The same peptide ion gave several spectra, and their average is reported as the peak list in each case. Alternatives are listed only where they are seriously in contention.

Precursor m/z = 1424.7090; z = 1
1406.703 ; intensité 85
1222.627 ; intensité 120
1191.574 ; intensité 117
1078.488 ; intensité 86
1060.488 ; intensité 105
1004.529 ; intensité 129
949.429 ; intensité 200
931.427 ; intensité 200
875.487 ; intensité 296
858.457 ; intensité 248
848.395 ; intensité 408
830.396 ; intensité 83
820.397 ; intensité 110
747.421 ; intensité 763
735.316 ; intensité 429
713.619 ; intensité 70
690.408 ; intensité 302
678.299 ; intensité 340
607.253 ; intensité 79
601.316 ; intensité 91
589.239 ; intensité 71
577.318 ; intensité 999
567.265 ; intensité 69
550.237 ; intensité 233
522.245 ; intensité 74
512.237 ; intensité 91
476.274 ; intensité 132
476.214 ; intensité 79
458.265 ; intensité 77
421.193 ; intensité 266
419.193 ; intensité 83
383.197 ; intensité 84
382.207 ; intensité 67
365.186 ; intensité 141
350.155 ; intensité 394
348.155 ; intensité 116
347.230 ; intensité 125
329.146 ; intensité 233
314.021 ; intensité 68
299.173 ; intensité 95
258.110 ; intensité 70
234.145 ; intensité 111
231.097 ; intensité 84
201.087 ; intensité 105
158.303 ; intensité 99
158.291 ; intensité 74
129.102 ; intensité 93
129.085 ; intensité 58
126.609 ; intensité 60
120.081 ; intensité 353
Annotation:
y2 +SK: 234.145
y3 +L: 347.230
y4 +E: 476.274
y5 +T: 577.318
y6 +I: 690.408
y7 +G: 747.421
y8 +Q: 875.487
y9 +E: 1004.529
y11 +FA: 1222.627
b3 +MAF: 350.155
b4 +A: 421.193
b5 +E: 550.237
b6 +Q: 678.299
b7 +G: 735.316
b8 +I: 848.395
b10 +TE: 1078.488
b11 +L: 1191.574
y1-18: 129.102
y4-18: 458.265
y8-17: 858.457
b8-18: 830.396
b9-18: 931.427
b10-18: 1060.488
a5: 522.245
a8: 820.397
p-18: 1406.703
int AE: 201.087
int TE: 231.097
int EQ: 258.110
int QGI: 299.173
int AEQ: 329.146
int FAE: 348.155
int AFAE: 419.193
int FAEQ: 476.214
F immonium: 120.081
Peptide matches: {"MAFAEQGITELSK": "high"}
PTMs: none; Share of listed intensity explained: 85%; Species: Escherichia coli

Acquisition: The sample comes from Escherichia coli. The technique used to fragment the peptides was HCD.